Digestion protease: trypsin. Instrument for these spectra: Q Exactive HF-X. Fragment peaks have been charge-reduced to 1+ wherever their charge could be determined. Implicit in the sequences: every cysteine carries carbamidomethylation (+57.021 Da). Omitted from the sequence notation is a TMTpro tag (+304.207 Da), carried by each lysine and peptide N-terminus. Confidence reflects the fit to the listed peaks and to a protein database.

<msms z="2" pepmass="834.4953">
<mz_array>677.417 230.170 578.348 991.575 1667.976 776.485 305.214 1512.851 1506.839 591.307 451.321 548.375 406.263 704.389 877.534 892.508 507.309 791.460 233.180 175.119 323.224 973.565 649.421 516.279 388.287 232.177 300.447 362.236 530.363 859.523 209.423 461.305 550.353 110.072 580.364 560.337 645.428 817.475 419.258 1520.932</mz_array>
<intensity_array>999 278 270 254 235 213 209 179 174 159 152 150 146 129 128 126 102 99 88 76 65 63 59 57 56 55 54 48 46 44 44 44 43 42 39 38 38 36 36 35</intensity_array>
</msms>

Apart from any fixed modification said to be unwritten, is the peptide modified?
No, nothing to report.

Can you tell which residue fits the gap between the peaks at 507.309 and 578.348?
The spacing of 71.039 matches alanine (A), whose residue mass is 71.037.

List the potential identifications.
* TTAVVTNPKE 99%

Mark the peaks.
677.42 → b4
578.35 → b3
991.58 → b7
1667.98 → precursor
776.49 → b5
305.21 → intact tag
406.26 → b1
877.53 → b6
892.51 → y5
507.31 → b2
791.46 → y4
973.57 → b7-H2O
649.42 → a4
530.36 → internal PK
859.52 → b6-H2O
550.35 → a3
580.36 → y2
560.34 → b3-H2O
1520.93 → b9

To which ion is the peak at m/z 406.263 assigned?
It is b1 at m/z 406.263: the first residue (T), charge 1+.

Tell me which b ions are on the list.
b1, b2, b3, b4, b5, b6, b7 and b9.

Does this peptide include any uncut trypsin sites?
Yes: after K9 (1 in all).

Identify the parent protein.
Transthyretin (TTR, P02766), residues 138 to 147.